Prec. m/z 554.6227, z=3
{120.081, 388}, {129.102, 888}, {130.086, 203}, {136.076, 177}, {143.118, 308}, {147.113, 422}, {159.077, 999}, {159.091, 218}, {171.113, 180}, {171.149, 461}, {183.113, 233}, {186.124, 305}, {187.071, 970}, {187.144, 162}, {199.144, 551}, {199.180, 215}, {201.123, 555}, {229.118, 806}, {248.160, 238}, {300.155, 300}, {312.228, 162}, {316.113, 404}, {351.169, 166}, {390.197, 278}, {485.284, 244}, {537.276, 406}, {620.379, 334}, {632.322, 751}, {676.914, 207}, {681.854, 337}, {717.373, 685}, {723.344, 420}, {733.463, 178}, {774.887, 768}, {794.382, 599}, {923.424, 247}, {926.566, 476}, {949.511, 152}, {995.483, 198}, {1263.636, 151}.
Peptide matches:
1) IDAVNAETIREVCTK [near certain]
Modifications: none; Formula: C69H120N20O25S; Theoretical neutral mass: 1660.8454 Da; Precursor mass error: +0.5 ppm; Share of listed intensity explained: 41%; Backbone bonds with an ion: 8 of 14; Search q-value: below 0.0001; Order not shown by the fragments: N5-E7, T8-V12
Peak assignments: 129.102 y1-18, 130.086 y1-17, 147.113 y1, 201.123 a2, 229.118 b2, 248.160 y2, 300.155 b3, 351.169 y3, 632.322 y11^2, 681.854 y12^2, 717.373 y13^2, 774.887 y14^2, 949.511 y8, 1263.636 y11

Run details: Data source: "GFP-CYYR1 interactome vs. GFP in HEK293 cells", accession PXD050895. Sample from Homo sapiens. Recorded for this sample: strain: HEK293; material: cell lysate; extract: GFP-Trap affinity pull-down. The peptides result from digestion with trypsin. The fragmentation method was HCD, and the measurements were made on Q Exactive HF-X.